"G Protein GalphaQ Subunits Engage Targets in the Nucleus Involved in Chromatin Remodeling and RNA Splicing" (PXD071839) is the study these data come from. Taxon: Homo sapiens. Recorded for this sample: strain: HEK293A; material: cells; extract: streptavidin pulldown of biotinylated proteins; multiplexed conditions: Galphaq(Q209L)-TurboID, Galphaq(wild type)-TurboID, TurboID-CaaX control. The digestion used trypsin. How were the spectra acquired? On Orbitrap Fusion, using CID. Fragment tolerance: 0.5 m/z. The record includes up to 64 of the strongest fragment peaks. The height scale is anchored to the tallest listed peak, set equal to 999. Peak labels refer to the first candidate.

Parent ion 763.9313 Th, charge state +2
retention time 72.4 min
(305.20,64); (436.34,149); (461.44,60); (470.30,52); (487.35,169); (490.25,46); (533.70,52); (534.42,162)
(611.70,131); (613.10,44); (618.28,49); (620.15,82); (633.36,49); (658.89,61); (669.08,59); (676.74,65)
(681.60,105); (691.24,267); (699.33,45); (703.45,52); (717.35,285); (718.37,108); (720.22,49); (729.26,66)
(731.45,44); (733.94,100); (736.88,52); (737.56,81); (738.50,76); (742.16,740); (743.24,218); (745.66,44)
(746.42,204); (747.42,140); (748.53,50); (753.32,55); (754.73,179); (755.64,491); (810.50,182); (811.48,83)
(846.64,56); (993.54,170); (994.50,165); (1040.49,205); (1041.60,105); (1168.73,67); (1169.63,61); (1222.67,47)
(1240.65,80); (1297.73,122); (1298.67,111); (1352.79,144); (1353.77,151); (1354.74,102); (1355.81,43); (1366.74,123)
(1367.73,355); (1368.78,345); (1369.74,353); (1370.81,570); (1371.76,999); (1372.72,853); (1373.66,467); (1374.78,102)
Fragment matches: y_6 at 717.35, b_6 at 1040.49, b_4 at 810.50, y_8 at 993.54, y_4 at 487.35, b_2 at 534.42, b_9 iso1 at 1353.77, b_9 at 1352.79, y_6 iso1 at 718.37, b_6 iso1 at 1041.60, b_3 at 681.60, b_4 iso1 at 811.48, b_7 at 1168.73, b_7 iso1 at 1169.63, y_4-NH3 at 470.30, b_8-NH3 at 1222.67, y_6-H2O at 699.33
Proposed peptide: TK[TMTpro]FETEQALR - 99%
PTMs: a TMTpro tag on K2
Monoisotopic mass: 1525.8425 Da
Precursor mass error: +3.6 ppm
Share of listed intensity explained: 20%
Precursor neutral mass: 1525.848 Da